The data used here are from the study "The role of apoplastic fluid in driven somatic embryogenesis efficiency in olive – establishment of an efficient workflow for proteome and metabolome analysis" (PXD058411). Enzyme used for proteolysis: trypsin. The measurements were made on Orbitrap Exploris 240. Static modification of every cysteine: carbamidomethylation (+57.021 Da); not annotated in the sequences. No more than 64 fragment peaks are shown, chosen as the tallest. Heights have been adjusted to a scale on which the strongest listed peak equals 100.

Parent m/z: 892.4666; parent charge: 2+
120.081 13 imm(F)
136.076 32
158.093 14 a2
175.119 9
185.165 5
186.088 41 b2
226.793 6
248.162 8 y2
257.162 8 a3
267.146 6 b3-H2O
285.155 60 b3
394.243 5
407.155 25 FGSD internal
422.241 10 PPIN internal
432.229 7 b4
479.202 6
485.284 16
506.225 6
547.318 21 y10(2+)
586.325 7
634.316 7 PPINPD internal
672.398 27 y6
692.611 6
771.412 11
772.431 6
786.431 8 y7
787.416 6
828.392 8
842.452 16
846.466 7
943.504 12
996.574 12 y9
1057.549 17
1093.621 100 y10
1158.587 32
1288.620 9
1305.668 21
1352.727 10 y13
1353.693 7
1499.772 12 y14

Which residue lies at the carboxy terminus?
K (lysine).

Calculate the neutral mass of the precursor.
Mass (neutral) 1782.919 Da, computed as (m/z − 1.00728) × 2.

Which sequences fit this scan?
NAVFGSDPPINPDVLTK
Confidence: 99%
Other candidates: none in contention

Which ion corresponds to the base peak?
m/z 1093.621 represents y10, namely the last 10 residues (PPINPDVLTK), charge 1+.

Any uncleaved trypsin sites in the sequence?
It has none.